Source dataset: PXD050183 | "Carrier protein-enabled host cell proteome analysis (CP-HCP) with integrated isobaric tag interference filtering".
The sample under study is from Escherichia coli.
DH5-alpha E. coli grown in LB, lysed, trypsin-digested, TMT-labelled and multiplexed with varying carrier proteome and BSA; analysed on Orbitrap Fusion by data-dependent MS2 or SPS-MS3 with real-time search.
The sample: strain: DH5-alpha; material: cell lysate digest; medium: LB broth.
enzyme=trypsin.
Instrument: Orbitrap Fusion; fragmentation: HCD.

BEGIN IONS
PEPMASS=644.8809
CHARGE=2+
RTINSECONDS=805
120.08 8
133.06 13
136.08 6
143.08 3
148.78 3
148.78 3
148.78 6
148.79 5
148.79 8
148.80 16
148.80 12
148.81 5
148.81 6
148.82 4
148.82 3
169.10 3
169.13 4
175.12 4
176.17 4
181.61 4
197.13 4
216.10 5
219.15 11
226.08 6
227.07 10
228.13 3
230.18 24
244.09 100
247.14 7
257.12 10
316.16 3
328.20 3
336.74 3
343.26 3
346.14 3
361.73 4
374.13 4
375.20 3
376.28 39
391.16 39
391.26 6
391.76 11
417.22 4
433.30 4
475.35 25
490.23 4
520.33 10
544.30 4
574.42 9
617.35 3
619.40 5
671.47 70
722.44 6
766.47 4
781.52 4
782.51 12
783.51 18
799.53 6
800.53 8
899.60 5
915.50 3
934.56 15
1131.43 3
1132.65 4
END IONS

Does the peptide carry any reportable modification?
Yes, it bears a TMT 6/10/11-plex tag on K9.

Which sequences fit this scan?
DQFVQPVVK[TMT6plex] - 0.99

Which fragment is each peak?
120.08 = F immonium; 169.13 = internal-PV-28; 197.13 = internal-PV; 216.10 = a2; 219.15 = internal-FV-28; 226.08 = b2-18; 227.07 = b2-17; 228.13 = internal-VQ; 244.09 = b2; 247.14 = internal-FV; 374.13 = b3-17; 375.20 = internal-QFV; 376.28 = y1; 391.16 = b3; 475.35 = y2; 490.23 = b4; 574.42 = y3; 671.47 = y4; 782.51 = y5-17; 799.53 = y5